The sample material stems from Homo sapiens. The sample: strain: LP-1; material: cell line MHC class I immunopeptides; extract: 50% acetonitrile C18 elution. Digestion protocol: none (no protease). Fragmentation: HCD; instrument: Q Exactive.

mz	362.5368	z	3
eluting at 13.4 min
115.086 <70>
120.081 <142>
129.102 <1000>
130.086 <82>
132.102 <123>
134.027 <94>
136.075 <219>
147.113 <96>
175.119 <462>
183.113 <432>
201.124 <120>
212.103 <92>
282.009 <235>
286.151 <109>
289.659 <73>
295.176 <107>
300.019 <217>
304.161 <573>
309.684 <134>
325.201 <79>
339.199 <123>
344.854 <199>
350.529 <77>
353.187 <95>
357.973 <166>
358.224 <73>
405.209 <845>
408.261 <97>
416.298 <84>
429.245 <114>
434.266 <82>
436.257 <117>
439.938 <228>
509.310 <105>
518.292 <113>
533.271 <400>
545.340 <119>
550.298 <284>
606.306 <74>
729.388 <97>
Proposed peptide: EVKPNLTER
Match confidence: 0.99
Modified residues: none
Molecular formula: C46H80N14O16
Theoretical neutral mass: 1084.5877 Da
Error: +0.8 ppm
Share of listed intensity explained: 37%
Bonds covered: 6 of 8
From protein: Ubiquitin carboxyl-terminal hydrolase 7 (USP7, Q93009)
Protein positions: 737-745
Species: Homo sapiens
Neutral mass: 1084.589 Da
Ions assigned:
* 175.119 = y1
* 201.124 = a2
* 286.151 = y2-H2O
* 304.161 = y2
* 339.199 = b3-H2O
* 405.209 = y3
* 429.245 = y7²⁺
* 436.257 = b4-H2O
* 518.292 = y4
* 550.298 = b5-H2O
* 729.388 = y6